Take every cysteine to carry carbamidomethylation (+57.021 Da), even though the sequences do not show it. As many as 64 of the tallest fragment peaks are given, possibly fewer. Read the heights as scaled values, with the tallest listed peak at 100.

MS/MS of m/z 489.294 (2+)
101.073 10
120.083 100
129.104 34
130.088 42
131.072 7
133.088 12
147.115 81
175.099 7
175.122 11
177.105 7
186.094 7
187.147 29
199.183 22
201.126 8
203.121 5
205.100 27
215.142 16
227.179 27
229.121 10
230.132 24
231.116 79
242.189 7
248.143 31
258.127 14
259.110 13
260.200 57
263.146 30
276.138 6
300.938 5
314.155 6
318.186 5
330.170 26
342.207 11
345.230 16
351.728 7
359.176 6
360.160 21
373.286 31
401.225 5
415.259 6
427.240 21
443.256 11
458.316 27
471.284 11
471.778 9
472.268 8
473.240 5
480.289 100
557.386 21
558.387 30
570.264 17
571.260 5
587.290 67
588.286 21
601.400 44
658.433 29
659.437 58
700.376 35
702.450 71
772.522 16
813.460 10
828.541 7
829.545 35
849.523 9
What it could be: {"QFTLDILK": "almost certain"}
Modified residues: none
Elemental formula: C46H76N10O13
Calculated mass: 976.5593 Da
Explained intensity: 63%
Backbone bonds with an ion: 6 of 7
Neutral mass: 976.573 Da
Stretches of unproven order: L4-D5
Fragment assignments:
y1	147.115
y2	260.200
y3	373.286
y5	601.400
y6	702.450
y6^2+	351.728
y7	849.523
b2	276.138
y1-H2O	129.104
y1-NH3	130.088
y2-H2O	242.189
y4-NH3	471.284
b2-H2O	258.127
b2-NH3	259.110
b3-H2O	359.176
b3-NH3	360.160
b5-H2O	587.290
b6-H2O	700.376
b7-H2O	813.460
a1	101.073
a2	248.143
prec-H2O^2+	480.289
int. TL-CO	187.147
int. IL-CO	199.183
int. LD-CO	201.126
int. TL	215.142
int. IL	227.179
int. LD	229.121
int. TLD	330.170
int. LDI	342.207
int. TLDI	443.256
immonium F	120.083
Looks chimeric with: FGLTVIGIR (2+), giving y1 175.122, b2 205.100, b3 318.186, y3 345.230, y4 458.316, y5 557.386, y6 658.433, y8 828.541

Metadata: Conditions of this sample: material: bacterial cells; medium: meat simulation medium; time: exponential growth phase. The proteins underwent trypsin digestion. Instrument used: Q Exactive HF-X. Fragmentation used: HCD.